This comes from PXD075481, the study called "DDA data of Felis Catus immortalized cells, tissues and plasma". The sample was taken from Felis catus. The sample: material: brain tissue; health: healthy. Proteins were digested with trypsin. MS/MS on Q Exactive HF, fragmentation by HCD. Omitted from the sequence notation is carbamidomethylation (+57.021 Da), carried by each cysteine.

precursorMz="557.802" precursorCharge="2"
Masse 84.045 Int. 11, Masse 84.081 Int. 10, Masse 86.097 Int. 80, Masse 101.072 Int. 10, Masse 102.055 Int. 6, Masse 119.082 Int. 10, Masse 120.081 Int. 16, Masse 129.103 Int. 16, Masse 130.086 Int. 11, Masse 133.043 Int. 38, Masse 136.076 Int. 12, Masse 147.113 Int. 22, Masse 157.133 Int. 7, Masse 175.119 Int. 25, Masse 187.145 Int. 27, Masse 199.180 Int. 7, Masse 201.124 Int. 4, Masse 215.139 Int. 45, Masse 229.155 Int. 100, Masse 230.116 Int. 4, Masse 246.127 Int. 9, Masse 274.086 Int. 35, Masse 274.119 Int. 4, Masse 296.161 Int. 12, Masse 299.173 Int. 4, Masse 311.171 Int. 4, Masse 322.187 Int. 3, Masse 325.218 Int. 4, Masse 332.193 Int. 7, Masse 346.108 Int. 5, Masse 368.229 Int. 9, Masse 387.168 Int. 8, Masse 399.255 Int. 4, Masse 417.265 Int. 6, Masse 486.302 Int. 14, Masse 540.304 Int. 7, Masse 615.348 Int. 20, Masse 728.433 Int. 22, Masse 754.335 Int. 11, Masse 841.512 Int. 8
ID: [+42.0106]-ACLLETPIR - 99%
Modified residues: acetylation on the N-terminus; Formula: C48H83N13O15S; Backbone bonds with an ion: 5 of 8; Protein match: Armadillo repeat-containing protein 8 (ARMC8, A0ABI7Y7V2); Location: 2-10; Measured neutral mass: 1113.589 Da
Fragment assignments: imm. E-H2O 84.05; imm. L/I 86.10; imm. E 102.06; imm. C(cam) 133.04; y1 175.12; b2 274.09; y5-H2O 2+ 299.17; y3-NH3 368.23; b3 387.17; y4 486.30; y5 615.35; y6 728.43; y7 841.51